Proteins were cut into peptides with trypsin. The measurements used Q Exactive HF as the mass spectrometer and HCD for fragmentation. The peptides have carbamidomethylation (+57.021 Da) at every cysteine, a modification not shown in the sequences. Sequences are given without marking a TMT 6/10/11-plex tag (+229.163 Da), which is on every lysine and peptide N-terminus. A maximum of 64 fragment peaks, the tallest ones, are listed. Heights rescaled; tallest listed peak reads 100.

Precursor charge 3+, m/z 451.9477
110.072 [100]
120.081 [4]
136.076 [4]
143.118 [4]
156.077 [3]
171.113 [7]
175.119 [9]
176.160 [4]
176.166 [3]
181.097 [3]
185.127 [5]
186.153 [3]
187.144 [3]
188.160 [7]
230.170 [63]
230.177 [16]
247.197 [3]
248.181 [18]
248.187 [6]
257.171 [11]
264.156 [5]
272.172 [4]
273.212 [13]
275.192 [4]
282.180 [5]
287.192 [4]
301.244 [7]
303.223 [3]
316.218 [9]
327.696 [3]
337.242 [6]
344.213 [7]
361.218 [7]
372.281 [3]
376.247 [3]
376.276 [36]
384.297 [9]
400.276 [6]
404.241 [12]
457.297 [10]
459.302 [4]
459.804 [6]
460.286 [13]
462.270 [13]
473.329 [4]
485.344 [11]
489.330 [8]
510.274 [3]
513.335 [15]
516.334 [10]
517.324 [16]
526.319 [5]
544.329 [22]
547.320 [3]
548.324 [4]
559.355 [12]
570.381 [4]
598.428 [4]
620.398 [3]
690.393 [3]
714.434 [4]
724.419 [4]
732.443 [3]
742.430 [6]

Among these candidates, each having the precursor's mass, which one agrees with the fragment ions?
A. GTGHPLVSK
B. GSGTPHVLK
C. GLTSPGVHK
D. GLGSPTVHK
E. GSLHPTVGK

Which one? D, GLGSPTVHK. Matched b and y fragment ions: 2 for A, 2 for B, 6 for C, 8 for D and 3 for E.

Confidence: high
Explained peaks:
ion	m/z
y1	376.276
y2	513.335
y2++	257.171
b1	287.192
b2	400.276
b3	457.297
b4	544.329
b6	742.430
b4-H2O	526.319
b6-H2O	724.419
a2	372.281
a4	516.334
a6	714.434
imm H	110.072
cleaved tag	230.170